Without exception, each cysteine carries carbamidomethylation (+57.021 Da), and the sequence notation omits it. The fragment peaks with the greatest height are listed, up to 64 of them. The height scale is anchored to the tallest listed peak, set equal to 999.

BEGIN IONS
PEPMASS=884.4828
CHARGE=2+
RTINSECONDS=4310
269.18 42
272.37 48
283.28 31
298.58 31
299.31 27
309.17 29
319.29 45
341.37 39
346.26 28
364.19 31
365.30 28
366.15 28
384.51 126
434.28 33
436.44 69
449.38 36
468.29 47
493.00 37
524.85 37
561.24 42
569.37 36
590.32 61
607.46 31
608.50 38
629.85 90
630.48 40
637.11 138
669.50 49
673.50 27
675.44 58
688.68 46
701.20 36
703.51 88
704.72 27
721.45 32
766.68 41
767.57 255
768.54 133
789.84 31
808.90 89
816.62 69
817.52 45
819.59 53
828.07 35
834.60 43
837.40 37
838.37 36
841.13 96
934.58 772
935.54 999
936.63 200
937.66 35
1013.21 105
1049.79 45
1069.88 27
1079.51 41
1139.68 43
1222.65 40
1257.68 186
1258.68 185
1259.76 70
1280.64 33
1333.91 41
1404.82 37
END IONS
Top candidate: SLYFPLLPAPPHYPR (99%)
Calculated mass: 1766.9508 Da
Matched intensity: 37%
Bond coverage: 11 of 14
From protein: Uncharacterized protein (A0A8D1L8S2)
Residues: 181-195
Protein's organism: Sus scrofa
Fragment annotation:
ion	m/z
y2	272.37
y5	669.50
y6	766.68
y7	837.40
y8	934.58
y11	1257.68
y11^2+	629.85
y12	1404.82
y14^2+	841.13
b3	364.19
b5	608.50
b6	721.45
b7	834.60
b12	1333.91
b3-H2O	346.26
b5-H2O	590.32
b6-H2O	703.51
b7-H2O	816.62
b7-H2O isotope	817.52
y11 isotope	1258.68

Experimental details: The origin of the sample is Sus scrofa domesticus. Experimental condition: strain: Pietrain; material: epididymal spermatozoa; health: mature fertile; fraction: gel band 18; extract: SDS extraction, SDS-PAGE in-gel tryptic digest. Proteolytic enzyme: trypsin. MS instrument: LTQ Orbitrap Velos | fragmentation: CID. Low-resolution MS/MS; allow 0.5 m/z on fragment masses.